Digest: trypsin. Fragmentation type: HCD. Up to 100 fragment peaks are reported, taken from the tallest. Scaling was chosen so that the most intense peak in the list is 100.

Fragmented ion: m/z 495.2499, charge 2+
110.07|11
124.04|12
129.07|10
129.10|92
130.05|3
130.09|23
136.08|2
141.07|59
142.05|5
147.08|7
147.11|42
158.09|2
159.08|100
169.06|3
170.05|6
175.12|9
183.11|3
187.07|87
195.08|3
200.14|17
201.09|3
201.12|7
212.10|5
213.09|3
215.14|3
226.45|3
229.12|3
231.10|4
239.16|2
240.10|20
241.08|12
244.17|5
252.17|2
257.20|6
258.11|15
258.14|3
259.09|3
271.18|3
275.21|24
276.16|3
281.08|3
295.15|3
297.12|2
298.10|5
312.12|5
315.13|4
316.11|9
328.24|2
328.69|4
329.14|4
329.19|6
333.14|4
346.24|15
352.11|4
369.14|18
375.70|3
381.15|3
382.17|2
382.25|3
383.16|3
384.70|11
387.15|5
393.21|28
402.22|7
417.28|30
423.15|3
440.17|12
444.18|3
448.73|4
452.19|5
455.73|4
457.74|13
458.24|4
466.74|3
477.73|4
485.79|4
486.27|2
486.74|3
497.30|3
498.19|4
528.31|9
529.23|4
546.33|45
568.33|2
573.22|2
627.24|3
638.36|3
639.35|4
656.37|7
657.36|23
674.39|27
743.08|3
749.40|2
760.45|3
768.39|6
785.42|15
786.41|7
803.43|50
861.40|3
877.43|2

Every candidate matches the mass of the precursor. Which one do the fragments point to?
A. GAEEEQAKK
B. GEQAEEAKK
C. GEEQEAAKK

C fits best. b and y ions with a match: 7 for A, 8 for B and 13 for C.

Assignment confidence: 99%
Annotated peaks: 129.10 = y1-H2O, 130.09 = y1-NH3, 147.11 = y1, 159.08 = a2, 169.06 = b2-H2O, 187.07 = b2, 200.14 = int(AK), 201.09 = int(EA), 231.10 = int(EE-CO), 240.10 = int(EQ-H2O), 241.08 = int(EE-H2O), 257.20 = y2-H2O, 258.11 = int(EQ), 259.09 = int(EE), 271.18 = int(AAK), 275.21 = y2, 298.10 = b3-H2O, 316.11 = b3, 328.24 = y3-H2O, 328.69 = y6-H2O 2+, 329.19 = y6-NH3 2+, 346.24 = y3, 369.14 = int(EEQ-H2O), 387.15 = int(EEQ), 393.21 = y7-H2O 2+, 402.22 = y7 2+, 417.28 = y4, 444.18 = b4, 457.74 = y8-H2O 2+, 466.74 = y8 2+, 528.31 = y5-H2O, 546.33 = y5, 573.22 = b5, 656.37 = y6-H2O, 657.36 = y6-NH3, 674.39 = y6, 785.42 = y7-H2O, 803.43 = y7